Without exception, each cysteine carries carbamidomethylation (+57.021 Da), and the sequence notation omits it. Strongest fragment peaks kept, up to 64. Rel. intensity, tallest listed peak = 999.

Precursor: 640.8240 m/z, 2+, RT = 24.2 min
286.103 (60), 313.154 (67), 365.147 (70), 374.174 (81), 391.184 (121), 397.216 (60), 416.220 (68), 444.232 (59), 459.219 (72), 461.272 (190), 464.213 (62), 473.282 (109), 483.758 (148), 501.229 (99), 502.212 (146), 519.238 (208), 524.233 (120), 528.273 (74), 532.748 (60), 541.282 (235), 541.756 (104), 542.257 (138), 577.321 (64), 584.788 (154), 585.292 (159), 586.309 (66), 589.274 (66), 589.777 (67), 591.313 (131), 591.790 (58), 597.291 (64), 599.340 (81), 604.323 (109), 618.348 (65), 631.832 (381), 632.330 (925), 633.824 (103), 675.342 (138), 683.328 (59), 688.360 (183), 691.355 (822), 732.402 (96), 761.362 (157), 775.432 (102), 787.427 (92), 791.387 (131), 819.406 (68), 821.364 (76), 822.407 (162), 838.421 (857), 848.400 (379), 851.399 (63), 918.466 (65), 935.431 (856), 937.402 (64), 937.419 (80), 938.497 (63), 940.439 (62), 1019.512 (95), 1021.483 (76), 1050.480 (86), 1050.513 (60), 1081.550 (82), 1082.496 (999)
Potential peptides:
1) VVFSSEIQDEK	0.99
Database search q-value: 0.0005
Order not shown by the fragments: D9-K11
Ion assignments:
286.103 60 ?
313.154 67 ?
365.147 70 ?
374.174 81 ?
391.184 121 y3
397.216 60 ?
416.220 68 ?
444.232 59 ?
459.219 72 y8-H2O++
461.272 190 ?
464.213 62 ?
473.282 109 ?
483.758 148 ?
501.229 99 y4-H2O
502.212 146 y4-NH3
519.238 208 y4
524.233 120 ?
528.273 74 ?
532.748 60 y9-H2O++
541.282 235 ?
541.756 104 y9++
542.257 138 y9++ isotope
577.321 64 ?
584.788 154 ?
585.292 159 ?
586.309 66 ?
589.274 66 ?
589.777 67 ?
591.313 131 ?
591.790 58 ?
597.291 64 ?
599.340 81 ?
604.323 109 ?
618.348 65 ?
631.832 381 ?
632.330 925 y5
633.824 103 ?
675.342 138 ?
683.328 59 ?
688.360 183 ?
691.355 822 ?
732.402 96 ?
761.362 157 y6
775.432 102 ?
787.427 92 ?
791.387 131 ?
819.406 68 ?
821.364 76 ?
822.407 162 ?
838.421 857 ?
848.400 379 y7
851.399 63 ?
918.466 65 ?
935.431 856 y8
937.402 64 ?
937.419 80 ?
938.497 63 ?
940.439 62 ?
1019.512 95 ?
1021.483 76 ?
1050.480 86 ?
1050.513 60 ?
1081.550 82 ?
1082.496 999 y9

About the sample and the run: The sample was sourced from Flavobacterium sp. F52. Sample conditions: material: whole cells; medium: minimal A medium with glucose. Digestion protease: trypsin. The experiment used Orbitrap Fusion as its mass spectrometer.